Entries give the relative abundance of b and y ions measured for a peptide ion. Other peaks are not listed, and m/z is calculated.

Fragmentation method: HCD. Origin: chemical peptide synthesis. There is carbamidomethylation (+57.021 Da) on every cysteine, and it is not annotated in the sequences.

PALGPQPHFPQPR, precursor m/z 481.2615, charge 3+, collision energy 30
169.097:824 (b2+), 175.119:205 (y1+), 272.172:150 (y2+), 282.181:119 (b3+),
339.203:87 (b4+), 391.209:112 (y6++), 399.716:235 (b8++), 439.735:527 (y7++),
473.251:126 (b9++), 497.283:857 (y4+), 552.291:339 (y9++), 564.314:165 (b6+),
580.802:999 (y10++), 637.344:962 (y11++), 644.352:390 (y5+), 661.367:67 (b7+),
672.862:835 (y12++), 781.410:150 (y6+), 798.426:96 (b8+), 878.463:753 (y7+),
1006.522:63 (y8+)

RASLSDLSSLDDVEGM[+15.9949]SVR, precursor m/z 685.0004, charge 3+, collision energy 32
175.119:102 (y1+), 228.146:7 (b2+), 274.187:41 (y2+), 315.178:16 (b3+),
315.664:21 (b6++), 361.219:87 (y3+), 372.206:95 (b7++), 397.197:31 (y7++),
415.722:62 (b8++), 428.262:56 (b4+), 459.238:17 (b9++), 508.255:32 (y4+),
512.224:9 (y9++), 515.294:57 (b5+), 565.276:402 (y5+), 630.321:999 (b6+),
630.807:20 (b12++), 694.319:552 (y6+), 743.405:330 (b7+), 793.387:137 (y7+),
830.437:247 (b8+), 908.414:172 (y8+), 917.469:338 (b9+), 1023.441:329 (y9+),
1030.553:59 (b10+), 1136.525:42 (y10+), 1145.580:61 (b11+), 1223.557:45 (y11+),
1260.607:234 (b12+), 1310.589:25 (y12+), 1359.675:22 (b13+)

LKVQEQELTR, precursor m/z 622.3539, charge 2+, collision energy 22
175.119:79 (y1+), 242.186:709 (b2+), 276.167:67 (y2+), 341.255:247 (b3+),
389.251:95 (y3+), 469.313:66 (b4+), 501.764:91 (y8++), 518.293:56 (y4+),
565.812:300 (y9++), 598.356:126 (b5+), 646.352:254 (y5+), 726.414:30 (b6+),
775.394:221 (y6+), 855.457:52 (b7+), 903.453:496 (y7+), 968.541:55 (b8+),
1002.521:999 (y8+), 1069.589:47 (b9+)

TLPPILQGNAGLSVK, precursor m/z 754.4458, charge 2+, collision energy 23
147.113:3 (y1+), 215.139:17 (b2+), 246.181:1 (y2+), 312.192:6 (b3+),
333.213:3 (y3+), 409.245:1 (b4+), 446.297:1 (y4+), 503.319:1 (y5+),
522.329:2 (b5+), 550.327:1 (y11++), 574.356:1 (y6+), 598.854:4 (y12++),
635.413:4 (b6+), 647.380:999 (y13++), 688.399:1 (y7+), 703.922:3 (y14++),
745.420:10 (y8+), 763.471:3 (b7+), 873.479:6 (y9+), 986.563:5 (y10+),
1005.573:1 (b10+), 1099.647:1 (y11+), 1175.678:1 (b12+), 1196.700:13 (y12+),
1293.753:13 (y13+)

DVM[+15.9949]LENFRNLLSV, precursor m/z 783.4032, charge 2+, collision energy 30
118.086:105 (y1+), 205.118:691 (y2+), 215.103:346 (b2+), 318.202:71 (y3+),
362.138:999 (b3+), 475.222:156 (b4+), 511.242:71 (b8++), 568.264:218 (b9++),
604.265:107 (b5+), 624.806:287 (b10++), 681.348:21 (b11++), 701.430:189 (y6+),
848.499:174 (y7+), 865.376:30 (b7+), 962.542:479 (y8+), 1021.477:101 (b8+),
1091.584:472 (y9+), 1135.520:409 (b9+), 1204.668:461 (y10+), 1248.604:439 (b10+),
1351.704:56 (y11+), 1361.688:242 (b11+), 1448.720:24 (b12+)

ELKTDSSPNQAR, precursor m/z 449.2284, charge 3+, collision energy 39
175.119:431 (y1+), 243.134:21 (b2+), 246.156:215 (y2+), 293.159:280 (y5++),
374.215:354 (y3+), 488.258:922 (y4+), 552.276:19 (y10++), 585.310:999 (y5+),
587.304:26 (b5+), 672.342:27 (y6+), 674.336:28 (b6+), 759.374:24 (y7+),
761.368:14 (b7+)

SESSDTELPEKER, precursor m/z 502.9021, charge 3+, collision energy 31
175.119:97 (y1+), 217.082:380 (b2+), 304.114:47 (b3+), 304.162:17 (y2+),
329.680:79 (y5++), 386.222:47 (y6++), 391.146:40 (b4+), 432.257:40 (y3+),
501.267:125 (y8++), 558.780:142 (y9++), 602.296:206 (y10++), 645.812:999 (y11++),
658.352:561 (y5+), 710.334:48 (y12++), 771.436:164 (y6+), 900.479:65 (y7+),
1001.526:33 (y8+), 1116.553:40 (y9+)

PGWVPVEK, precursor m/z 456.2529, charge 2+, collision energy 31
147.113:304 (y1+), 155.081:309 (b2+), 276.155:145 (y2+), 341.161:365 (b3+),
375.224:33 (y3+), 440.229:261 (b4+), 472.277:999 (y4+), 537.282:61 (b5+),
571.345:235 (y5+), 636.350:52 (b6+), 757.424:201 (y6+), 814.446:655 (y7+)

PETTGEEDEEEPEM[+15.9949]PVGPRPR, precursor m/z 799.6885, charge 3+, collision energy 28
227.103:999 (b2+), 272.172:34 (y2+), 291.677:35 (y5++), 328.150:363 (b3+),
389.738:101 (y7++), 429.198:91 (b4+), 463.255:90 (y8++), 486.219:20 (b5+),
525.326:7 (y4+), 576.303:273 (y10++), 582.347:16 (y5+), 615.262:65 (b6+),
640.824:101 (y11++), 705.346:92 (y12++), 744.305:33 (b7+), 769.867:218 (y13++),
827.380:135 (y14++), 859.332:52 (b8+), 891.902:177 (y15++), 956.423:85 (y16++),
984.934:393 (y17++), 988.374:15 (b9+), 1035.458:341 (y18++), 1085.981:896 (y19++),
1117.417:17 (b10+), 1150.503:250 (y20++), 1246.459:41 (b11+)

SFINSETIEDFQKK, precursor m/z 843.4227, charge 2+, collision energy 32
147.113:82 (y1+), 235.108:999 (b2+), 275.208:157 (y2+), 348.192:157 (b3+),
403.266:94 (y3+), 462.235:63 (b4+), 504.772:18 (y8++), 549.267:45 (b5+),
550.335:263 (y4+), 569.293:23 (y9++), 612.809:64 (y10++), 665.362:223 (y5+),
669.830:172 (y11++), 678.309:19 (b6+), 726.372:171 (y12++), 779.357:30 (b7+),
794.404:369 (y6+), 799.907:25 (y13++), 907.488:209 (y7+), 1008.536:476 (y8+),
1137.579:242 (y9+), 1224.611:443 (y10+), 1338.654:536 (y11+), 1451.738:133 (y12+)

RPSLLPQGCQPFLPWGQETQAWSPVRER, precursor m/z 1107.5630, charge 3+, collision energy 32
175.119:950 (y1+), 254.161:103 (b2+), 304.162:133 (y2+), 328.696:166 (y5++),
372.212:174 (y6++), 425.251:63 (b8++), 454.277:165 (b4+), 460.263:47 (y3+),
465.251:179 (y7++), 500.770:159 (y8++), 505.266:99 (b9++), 564.799:95 (y9++),
567.361:999 (b5+), 569.295:515 (b10++), 615.323:752 (y10++), 617.822:207 (b11++),
656.384:98 (y5+), 679.844:75 (y11++), 691.356:340 (b12++), 743.416:131 (y6+),
743.873:60 (y12++), 747.898:201 (b13++), 772.384:263 (y13++), 792.473:207 (b7+),
849.494:94 (b8+), 913.950:745 (y15++), 929.495:110 (y7+), 970.492:118 (y16++),
1000.532:62 (y8+), 1009.525:178 (b9+), 1092.553:430 (y18++), 1128.591:50 (y9+),
1137.583:636 (b10+), 1156.582:54 (y19++), 1265.108:81 (y21++), 1377.664:350 (y23++),
1381.679:221 (b24++), 1381.704:221 (b12+), 1434.206:98 (y24++), 1494.789:526 (b13+),
1582.790:324 (y27++), 1826.893:69 (y15+)

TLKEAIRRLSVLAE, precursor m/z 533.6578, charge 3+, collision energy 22
148.060:410 (y1+), 215.139:140 (b2+), 219.098:205 (y2+), 328.703:24 (b6++),
332.182:22 (y3+), 543.314:52 (b5+), 564.348:53 (y10++), 628.870:126 (y11++),
634.396:70 (b11++), 656.398:51 (b6+), 690.938:457 (b12++), 692.917:999 (y12++),
726.456:787 (b13++), 749.459:66 (y13++)

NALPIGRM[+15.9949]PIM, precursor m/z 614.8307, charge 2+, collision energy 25
150.058:8 (y1+), 186.087:175 (b2+), 299.171:447 (b3+), 360.195:22 (y3+),
396.224:12 (b4+), 435.237:8 (b8++), 465.749:393 (y8++), 483.763:12 (b9++),
522.291:129 (y9++), 540.305:23 (b10++), 720.353:61 (y6+), 833.437:25 (y7+),
869.466:40 (b8+), 930.490:999 (y8+), 1043.574:34 (y9+)

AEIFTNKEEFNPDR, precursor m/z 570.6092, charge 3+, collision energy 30
175.119:186 (y1+), 194.103:22 (y3++), 201.087:690 (b2+), 314.171:146 (b3+),
387.199:294 (y3+), 501.242:196 (y4+), 517.749:73 (y8++), 562.287:128 (b5+),
574.770:158 (y9++), 625.294:516 (y10++), 648.310:212 (y5+), 676.330:52 (b6+),
698.828:999 (y11++), 755.370:613 (y12++), 777.353:140 (y6+), 819.892:66 (y13++),
906.395:155 (y7+), 1034.490:39 (y8+), 1062.510:36 (b9+)